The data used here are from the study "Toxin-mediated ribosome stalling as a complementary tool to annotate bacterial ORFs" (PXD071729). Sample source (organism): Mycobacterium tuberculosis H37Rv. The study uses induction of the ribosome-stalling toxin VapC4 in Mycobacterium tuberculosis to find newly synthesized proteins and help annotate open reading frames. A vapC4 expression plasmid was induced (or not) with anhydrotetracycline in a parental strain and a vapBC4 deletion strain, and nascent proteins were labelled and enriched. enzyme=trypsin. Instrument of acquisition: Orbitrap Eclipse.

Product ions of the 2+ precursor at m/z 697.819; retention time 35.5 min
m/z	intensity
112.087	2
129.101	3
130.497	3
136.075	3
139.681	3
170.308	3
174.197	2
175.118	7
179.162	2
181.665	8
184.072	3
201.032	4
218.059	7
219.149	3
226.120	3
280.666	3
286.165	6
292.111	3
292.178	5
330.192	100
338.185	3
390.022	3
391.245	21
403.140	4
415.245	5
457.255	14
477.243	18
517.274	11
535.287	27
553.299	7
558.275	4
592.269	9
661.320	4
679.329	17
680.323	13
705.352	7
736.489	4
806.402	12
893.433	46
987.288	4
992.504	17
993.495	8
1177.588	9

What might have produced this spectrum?
GC(cam)GQVSTIDGSTGR
Confidence: very strong

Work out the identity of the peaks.
112.087	imm. R-NH3
175.118	y1
218.059	b2
403.140	b4
477.243	y5
592.269	y6
705.352	y7
806.402	y8
893.433	y9
992.504	y10
1177.588	y12

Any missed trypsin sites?
Missed sites: 0.